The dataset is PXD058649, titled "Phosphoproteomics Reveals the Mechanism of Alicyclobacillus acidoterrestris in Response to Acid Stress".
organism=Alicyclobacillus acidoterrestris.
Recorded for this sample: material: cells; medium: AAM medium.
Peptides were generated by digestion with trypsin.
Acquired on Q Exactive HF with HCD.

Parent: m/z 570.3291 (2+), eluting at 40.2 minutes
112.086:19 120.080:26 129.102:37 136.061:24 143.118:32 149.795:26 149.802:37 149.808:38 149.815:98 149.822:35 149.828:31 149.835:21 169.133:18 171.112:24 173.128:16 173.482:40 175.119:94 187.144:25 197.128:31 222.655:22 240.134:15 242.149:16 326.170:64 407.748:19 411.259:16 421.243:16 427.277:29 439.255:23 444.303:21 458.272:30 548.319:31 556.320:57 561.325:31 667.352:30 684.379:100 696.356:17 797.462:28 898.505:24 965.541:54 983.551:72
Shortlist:
#1 (pyro)-QITLQELRR - almost certain
Modifications: cyclisation to pyroglutamate on the N-terminus
Elemental formula: C49H86N16O15
Calculated mass: 1138.6459 Da
Precursor mass error: -1.9 ppm
Explained intensity: 50%
Cleavages seen: 5 of 8
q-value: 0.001
From protein: HAD family hydrolase (K1I37_21270, T0CWP6)
Residues: 63-71
Observed mass: 1138.644 Da
Order not fixed by the main ion series: Q1-I2, Q5-E6, L7-R8
Fragment matches: 112.09: imm. R-NH3, 175.12: y1, 197.13: a2, 242.15: int LQ, 326.17: b3, 407.75: y6^2+, 411.26: a4, 421.24: b4-H2O, 427.28: y3-NH3, 439.26: b4, 444.30: y3, 458.27: y7^2+, 556.32: y4-NH3, 561.33: precursor-H2O^2+, 684.38: y5-NH3, 696.36: b6, 797.46: y6-NH3, 898.51: y7-NH3, 965.54: b8